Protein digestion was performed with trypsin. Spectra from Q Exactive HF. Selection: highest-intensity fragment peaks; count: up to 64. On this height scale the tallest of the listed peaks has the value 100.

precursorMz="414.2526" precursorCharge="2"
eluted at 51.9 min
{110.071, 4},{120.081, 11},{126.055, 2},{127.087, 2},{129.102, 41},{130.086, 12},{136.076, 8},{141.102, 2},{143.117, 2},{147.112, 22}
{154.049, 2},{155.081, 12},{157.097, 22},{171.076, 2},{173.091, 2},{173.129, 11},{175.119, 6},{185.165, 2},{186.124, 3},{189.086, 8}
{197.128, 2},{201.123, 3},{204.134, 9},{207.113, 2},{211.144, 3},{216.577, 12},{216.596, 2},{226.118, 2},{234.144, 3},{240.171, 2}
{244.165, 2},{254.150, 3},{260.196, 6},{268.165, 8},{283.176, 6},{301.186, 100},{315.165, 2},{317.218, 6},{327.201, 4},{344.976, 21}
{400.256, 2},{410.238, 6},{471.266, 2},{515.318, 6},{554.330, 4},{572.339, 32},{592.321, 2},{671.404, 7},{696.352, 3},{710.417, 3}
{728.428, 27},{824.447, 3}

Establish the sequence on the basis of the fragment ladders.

The precursor m/z of 414.2526 at charge 2+ translates to a neutral mass of 826.491 Da.

Here is the y series, read from the C-terminus and starting from water plus a proton (19.018):
y1 147.112: +128.094 = K
y2 204.134: +57.022 = G
y3 301.186: +97.052 = P
y5 515.318: +214.132 = a gap (could be L/I + T, in either order)
y6 572.339: +57.021 = G
y7 671.404: +99.065 = V
y8 728.428: +57.024 = G
Spacing between the final y ion and MH+: 99.07 = V

The steps fix VGVG[214.132 Da]PGK, where a mass stands for residues that they leave open.

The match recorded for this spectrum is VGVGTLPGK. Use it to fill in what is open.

Gap 214.132 -> TL (214.132)
The peptide's calculated mass is 826.491 Da.

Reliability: 0.99
Peak assignments: 147.112 y1 +K, 204.134 y2 +G, 301.186 y3 +P, 515.318 y5 +TL, 572.339 y6 +G, 671.404 y7 +V, 728.428 y8 +G, 157.097 b2 +VG, 130.086 y1-NH3, 186.124 y2-H2O, 283.176 y3-H2O, 554.330 y6-H2O, 327.201 y7-H2O^2, 710.417 y8-H2O, 129.102 a2, 127.087 internal PG-CO, 155.081 internal PG, 211.144 internal LP, 268.165 internal LPG, 315.165 internal GVGT